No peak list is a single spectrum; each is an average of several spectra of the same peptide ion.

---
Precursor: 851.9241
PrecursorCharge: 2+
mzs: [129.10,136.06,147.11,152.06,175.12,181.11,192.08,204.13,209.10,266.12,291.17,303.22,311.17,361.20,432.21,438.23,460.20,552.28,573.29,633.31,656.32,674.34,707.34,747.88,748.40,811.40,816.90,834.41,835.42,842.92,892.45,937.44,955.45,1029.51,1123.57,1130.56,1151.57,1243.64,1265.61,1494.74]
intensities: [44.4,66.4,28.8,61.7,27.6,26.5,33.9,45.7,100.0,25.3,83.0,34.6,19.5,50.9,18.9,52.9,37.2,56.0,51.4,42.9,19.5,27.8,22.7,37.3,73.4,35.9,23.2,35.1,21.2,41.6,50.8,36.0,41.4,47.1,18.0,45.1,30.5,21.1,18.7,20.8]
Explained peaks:
y1-H2O	129.10
y1	147.11
a2	181.11
y2	204.13
b2	209.10
b3	266.12
y3	291.17
internal PVN	311.17
a5	432.21
y4	438.23
b5	460.20
y5	552.28
b6	573.29
b13^2	633.31
b7-H2O	656.32
b7	674.34
y15^2	747.88
y7	748.40
b8	811.40
precursor-H2O^2	842.92
y9	892.45
b10-H2O	937.44
b10	955.45
y10	1029.51
a12	1123.57
y11	1130.56
b12	1151.57
y12	1243.64
b13	1265.61
y15	1494.74
Peptide candidates: {"AHGGHLTHGSPVNFSGK": "99%"}
Theoretical neutral mass: 1701.8336 Da
Intensity explained: 76%
Species: Escherichia coli
Residues the ladder does not order: A1-H2, G4-H5, G9-S10, P11-V12

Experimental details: The analysed material came from Escherichia coli. Fragmented by HCD.